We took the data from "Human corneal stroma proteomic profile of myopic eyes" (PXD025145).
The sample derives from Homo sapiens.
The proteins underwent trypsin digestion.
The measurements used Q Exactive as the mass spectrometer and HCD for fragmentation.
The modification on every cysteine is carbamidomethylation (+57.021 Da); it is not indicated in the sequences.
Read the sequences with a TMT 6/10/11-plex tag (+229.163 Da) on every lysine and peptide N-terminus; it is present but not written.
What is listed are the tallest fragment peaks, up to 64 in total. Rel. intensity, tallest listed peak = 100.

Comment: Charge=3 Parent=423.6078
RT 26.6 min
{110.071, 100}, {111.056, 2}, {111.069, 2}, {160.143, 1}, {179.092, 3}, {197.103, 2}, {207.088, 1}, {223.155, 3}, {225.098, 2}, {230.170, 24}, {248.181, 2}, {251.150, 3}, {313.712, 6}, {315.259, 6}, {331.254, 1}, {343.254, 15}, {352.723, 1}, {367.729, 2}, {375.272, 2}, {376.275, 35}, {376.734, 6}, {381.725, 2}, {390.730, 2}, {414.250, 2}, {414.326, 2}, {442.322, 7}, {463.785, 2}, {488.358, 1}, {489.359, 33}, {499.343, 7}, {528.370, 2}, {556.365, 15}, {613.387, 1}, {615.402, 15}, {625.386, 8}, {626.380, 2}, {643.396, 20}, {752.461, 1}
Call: LVGGSHLK
P(correct): 99%
PTMs: only the fixed ones
Chemical formula: C52[13C]8H103N13[15N]2O14
Mass error: -0.2 ppm
Matched intensity: 94%
Cleavages seen: 7 of 7
Protein match: Collagen alpha-1(VI) chain (COL6A1, P12109)
Species: Homo sapiens
Observed mass: 1267.802 Da
Peptide ends: one end was not made by the enzyme
Fragment assignments: {"y1": 376.275, "y2": 489.359, "y3 2+": 313.712, "y6 2+": 414.250, "y7 2+": 463.785, "b1": 343.254, "b2": 442.322, "b3": 499.343, "b4": 556.365, "b5": 643.396, "b6 2+": 390.730, "y5-H2O": 752.461, "y5-H2O 2+": 376.734, "b5-H2O": 625.386, "b6-H2O 2+": 381.725, "a1": 315.259, "a2": 414.326, "a4": 528.370, "a5": 615.402, "SH-CO internal": 197.103, "SH-H2O internal": 207.088, "HL-CO internal": 223.155, "SH internal": 225.098, "HL internal": 251.150, "immonium H": 110.071, "whole tag": 230.170}